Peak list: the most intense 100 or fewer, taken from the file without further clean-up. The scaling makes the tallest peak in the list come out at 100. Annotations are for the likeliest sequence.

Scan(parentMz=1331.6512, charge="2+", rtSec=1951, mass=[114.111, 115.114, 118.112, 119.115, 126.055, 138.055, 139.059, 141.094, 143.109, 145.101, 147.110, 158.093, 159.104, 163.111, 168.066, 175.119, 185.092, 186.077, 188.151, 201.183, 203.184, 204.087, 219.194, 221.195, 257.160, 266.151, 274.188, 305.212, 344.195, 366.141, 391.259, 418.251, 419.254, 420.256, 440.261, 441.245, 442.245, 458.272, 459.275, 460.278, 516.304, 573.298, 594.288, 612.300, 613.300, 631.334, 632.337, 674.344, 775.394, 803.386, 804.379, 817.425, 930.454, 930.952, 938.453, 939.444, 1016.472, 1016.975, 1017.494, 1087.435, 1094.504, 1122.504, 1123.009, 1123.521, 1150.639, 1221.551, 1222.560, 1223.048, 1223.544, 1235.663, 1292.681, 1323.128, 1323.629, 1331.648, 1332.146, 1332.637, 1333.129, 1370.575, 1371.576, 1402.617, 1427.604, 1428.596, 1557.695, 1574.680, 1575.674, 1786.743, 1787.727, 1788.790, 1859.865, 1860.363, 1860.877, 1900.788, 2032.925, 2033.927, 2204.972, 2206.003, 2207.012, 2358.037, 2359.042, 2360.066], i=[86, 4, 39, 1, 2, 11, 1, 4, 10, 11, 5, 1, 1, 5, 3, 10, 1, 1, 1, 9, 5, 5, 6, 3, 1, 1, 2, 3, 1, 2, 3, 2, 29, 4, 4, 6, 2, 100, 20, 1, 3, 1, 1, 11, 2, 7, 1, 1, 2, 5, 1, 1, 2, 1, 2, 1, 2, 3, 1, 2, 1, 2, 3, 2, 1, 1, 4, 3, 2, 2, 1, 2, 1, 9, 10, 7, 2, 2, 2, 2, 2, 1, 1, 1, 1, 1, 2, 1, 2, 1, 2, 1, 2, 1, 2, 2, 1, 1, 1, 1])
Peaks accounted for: 114.111 is tag reporter | 115.114 is tag reporter | 118.112 is tag reporter | 119.115 is tag reporter | 158.093 is y1-NH3 | 175.119 is y1 | 185.092 is int PS | 257.160 is y2-NH3 | 274.188 is y2 | 305.212 is tag ion | 344.195 is y3-NH3 | 391.259 is a1 | 419.254 is b1 | 420.256 is b1 isotope | 440.261 is y4-H2O | 441.245 is y4-NH3 | 442.245 is y4-NH3 isotope | 458.272 is y4 | 459.275 is y4 isotope | 460.278 is y4 2nd isotope | 516.304 is b2 | 573.298 is y5 | 631.334 is b3 | 632.337 is b3 isotope | 674.344 is y6 | 775.394 is y7 | 803.386 is b5 | 930.454 is y13^2 | 930.952 is y13^2 isotope | 938.453 is y8 | 1016.472 is y15^2 | 1016.975 is y15^2 isotope | 1087.435 is y9 | 1094.504 is b14-NH3^2 | 1122.504 is y17^2 | 1123.009 is y17^2 isotope | 1235.663 is b6 | 1292.681 is b7 | 1323.128 is prec-NH3^2 | 1323.629 is prec-NH3^2 isotope | 1331.648 is prec^2 | 1332.146 is prec^2 isotope | 1332.637 is prec^2 2nd isotope | 1333.129 is prec^2 3rd isotope | 1370.575 is y11 | 1371.576 is y11 isotope | 1427.604 is y12 | 1428.596 is y12 isotope | 1859.865 is y13 | 1860.877 is y13 isotope | 2204.972 is b14
Hits:
* [+304.2054]-NPDGDK[+304.2054]GPWC[+45.9877]YTTDPSVR | probable, 90%

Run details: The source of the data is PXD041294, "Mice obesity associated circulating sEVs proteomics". Sample conditions: organism: Mus musculus; strain: C57BL/6; material: circulating small extracellular vesicles from blood; extract: ultracentrifugation-purified small extracellular vesicles, tryptic peptides; diet: control diet and high fat diet samples mixed (iTRAQ). The peptides come from proteins digested with trypsin. Measurements were performed with Q Exactive as the instrument.